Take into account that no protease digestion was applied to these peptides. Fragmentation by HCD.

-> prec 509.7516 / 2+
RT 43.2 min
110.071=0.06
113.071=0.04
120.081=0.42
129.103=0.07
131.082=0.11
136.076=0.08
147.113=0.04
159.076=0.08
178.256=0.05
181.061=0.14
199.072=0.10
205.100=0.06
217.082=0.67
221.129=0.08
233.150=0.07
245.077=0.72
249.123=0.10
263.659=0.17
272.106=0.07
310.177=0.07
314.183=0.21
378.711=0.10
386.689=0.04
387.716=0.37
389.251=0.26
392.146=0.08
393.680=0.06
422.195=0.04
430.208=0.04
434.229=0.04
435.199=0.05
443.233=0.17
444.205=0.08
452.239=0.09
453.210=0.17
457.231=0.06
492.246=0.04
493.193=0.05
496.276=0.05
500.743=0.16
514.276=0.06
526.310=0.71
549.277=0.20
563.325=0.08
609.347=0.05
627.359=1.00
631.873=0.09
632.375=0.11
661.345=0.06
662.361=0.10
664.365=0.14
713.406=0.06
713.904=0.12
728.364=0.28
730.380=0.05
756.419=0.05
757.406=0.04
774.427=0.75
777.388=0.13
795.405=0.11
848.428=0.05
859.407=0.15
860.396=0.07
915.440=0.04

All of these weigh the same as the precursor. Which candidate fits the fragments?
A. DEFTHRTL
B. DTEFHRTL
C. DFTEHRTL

Pick A, DEFTHRTL.

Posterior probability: 0.99
Peak annotations:
627.36,y5
774.43,y6
245.08,b2
526.31,y4
217.08,a2
120.08,imm(F)
387.72,y6²⁺
389.25,y3
314.18,y5²⁺
443.23,y7-H2O²⁺
263.66,y4²⁺
500.74,precursor-H2O²⁺
249.12,internal FT
378.71,y6-H2O²⁺
452.24,y7²⁺
444.21,b7²⁺
392.15,b3
221.13,internal FT-CO
233.15,y2
393.68,b6²⁺
110.07,imm(H)
609.35,y5-H2O
756.42,y6-H2O
435.20,b7-H2O²⁺
493.19,b4
757.41,y6-NH3